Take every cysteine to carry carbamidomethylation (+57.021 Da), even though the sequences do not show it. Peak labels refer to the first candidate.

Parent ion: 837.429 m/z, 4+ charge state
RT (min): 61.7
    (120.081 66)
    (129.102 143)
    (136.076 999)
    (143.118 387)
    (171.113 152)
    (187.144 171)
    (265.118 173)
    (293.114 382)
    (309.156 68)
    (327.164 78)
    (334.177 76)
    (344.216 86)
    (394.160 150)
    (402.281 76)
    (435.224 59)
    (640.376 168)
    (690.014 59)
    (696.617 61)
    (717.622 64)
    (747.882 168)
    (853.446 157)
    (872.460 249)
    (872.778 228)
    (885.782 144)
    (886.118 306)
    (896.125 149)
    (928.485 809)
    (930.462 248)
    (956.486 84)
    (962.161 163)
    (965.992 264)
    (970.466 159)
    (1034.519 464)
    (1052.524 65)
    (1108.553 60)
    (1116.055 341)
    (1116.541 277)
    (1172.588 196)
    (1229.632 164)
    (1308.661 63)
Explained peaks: 402.281 = y3 | 344.216 = y5²⁺ | 747.882 = y12²⁺ | 930.462 = y15²⁺ | 965.992 = y16²⁺ | 1034.519 = y17²⁺ | 690.014 = y17³⁺ | 1116.055 = y18²⁺ | 1172.588 = y19²⁺ | 853.446 = y21³⁺ | 872.460 = y22³⁺ | 896.125 = y23³⁺ | 928.485 = y24³⁺ | 962.161 = y25³⁺ | 171.113 = b2 | 334.177 = b3 | 129.102 = y1-H2O | 143.118 = a2 | 265.118 = internal YE-CO | 293.114 = internal YE | 327.164 = internal TPAG | 394.160 = internal YET | 120.081 = Imm-F | 136.076 = Imm-Y
Peptide: GIYETPAGTILYHAHLDIEAFTMDREVRK
Confidence in the match: near certain, 99%
Elemental formula: C150H232N40O45S
Share of listed intensity explained: 74%
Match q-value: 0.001
Taxon: Homo sapiens
Order not shown by the fragments: G1-I2, T9-I10, H15-D17, I18-D24, R25-E26, V27-K29

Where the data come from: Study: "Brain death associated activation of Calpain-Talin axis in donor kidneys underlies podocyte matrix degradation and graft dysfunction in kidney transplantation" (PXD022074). The sample analysed here came from Homo sapiens. Sample details: run type: fraction series; material: kidney cortex biopsy, pooled; fraction: gel slice 14. Proteolysis was carried out with trypsin. Instrument | Q Exactive HF.